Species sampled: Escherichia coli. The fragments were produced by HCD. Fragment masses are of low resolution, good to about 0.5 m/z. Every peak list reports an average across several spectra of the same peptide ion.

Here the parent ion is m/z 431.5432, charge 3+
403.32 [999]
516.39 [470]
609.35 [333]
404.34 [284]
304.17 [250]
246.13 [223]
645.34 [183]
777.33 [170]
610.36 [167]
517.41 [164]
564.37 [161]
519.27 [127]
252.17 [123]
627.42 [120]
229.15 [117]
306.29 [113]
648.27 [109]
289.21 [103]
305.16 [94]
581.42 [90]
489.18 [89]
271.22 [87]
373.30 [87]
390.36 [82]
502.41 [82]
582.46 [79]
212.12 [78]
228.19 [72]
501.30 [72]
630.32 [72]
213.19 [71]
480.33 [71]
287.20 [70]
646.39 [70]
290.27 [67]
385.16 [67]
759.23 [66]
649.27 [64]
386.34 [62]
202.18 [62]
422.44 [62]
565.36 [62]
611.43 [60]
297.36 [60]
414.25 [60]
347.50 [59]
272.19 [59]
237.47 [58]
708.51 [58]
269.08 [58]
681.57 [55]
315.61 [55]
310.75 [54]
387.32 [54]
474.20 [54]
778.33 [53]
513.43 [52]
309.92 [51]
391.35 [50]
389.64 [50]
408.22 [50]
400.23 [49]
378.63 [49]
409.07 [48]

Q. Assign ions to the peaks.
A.
304.17	y2 +ER
403.32	y3 +V
516.39	y4 +I
645.34	y5 +E
289.21	b2 +C(cam)K
390.36	b3 +T
519.27	b4 +E
648.27	b5 +E
777.33	b6 +E
287.20	y2-17
627.42	y5-18
271.22	b2-18
501.30	b4-18
630.32	b5-18
404.34	y3 13C
517.41	y4 13C
646.39	y5 13C
778.33	b6 13C

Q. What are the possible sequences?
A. C(cam)KTEEEIVER (99%)